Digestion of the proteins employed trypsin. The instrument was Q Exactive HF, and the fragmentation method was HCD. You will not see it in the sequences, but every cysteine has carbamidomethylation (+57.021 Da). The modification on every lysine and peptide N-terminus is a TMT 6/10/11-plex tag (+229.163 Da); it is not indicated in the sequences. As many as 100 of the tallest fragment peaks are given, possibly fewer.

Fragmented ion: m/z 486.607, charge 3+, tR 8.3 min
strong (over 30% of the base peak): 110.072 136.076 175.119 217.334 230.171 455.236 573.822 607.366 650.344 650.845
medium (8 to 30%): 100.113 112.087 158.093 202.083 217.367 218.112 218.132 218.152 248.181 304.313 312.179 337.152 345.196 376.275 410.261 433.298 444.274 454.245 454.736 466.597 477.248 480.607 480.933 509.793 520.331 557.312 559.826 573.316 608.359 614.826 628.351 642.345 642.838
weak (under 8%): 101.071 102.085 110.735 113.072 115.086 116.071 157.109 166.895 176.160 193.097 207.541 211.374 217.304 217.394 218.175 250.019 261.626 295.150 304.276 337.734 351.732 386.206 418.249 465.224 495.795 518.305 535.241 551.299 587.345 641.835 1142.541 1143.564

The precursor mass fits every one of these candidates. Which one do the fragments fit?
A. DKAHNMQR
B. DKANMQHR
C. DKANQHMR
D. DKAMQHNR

It is B, DKANMQHR. Ion matches (b and y): 5 for A, 9 for B, 6 for C and 5 for D.

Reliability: 0.99
Peak labels: y_1 (175.119), y_2 (312.179), y_7(2+) (557.312), b_1 (345.196), b_2(2+) (351.732), b_4(2+) (444.274), b_5(2+) (509.793), b_6(2+) (573.822), b_7(2+) (642.345), y_1-18 (157.109), y_1-17 (158.093), y_2-17 (295.150), precursor-18(3+) (480.607), precursor-17(3+) (480.933), imm Q (101.071), imm H (110.072), imm R-17 (112.087), cleaved tag (230.171)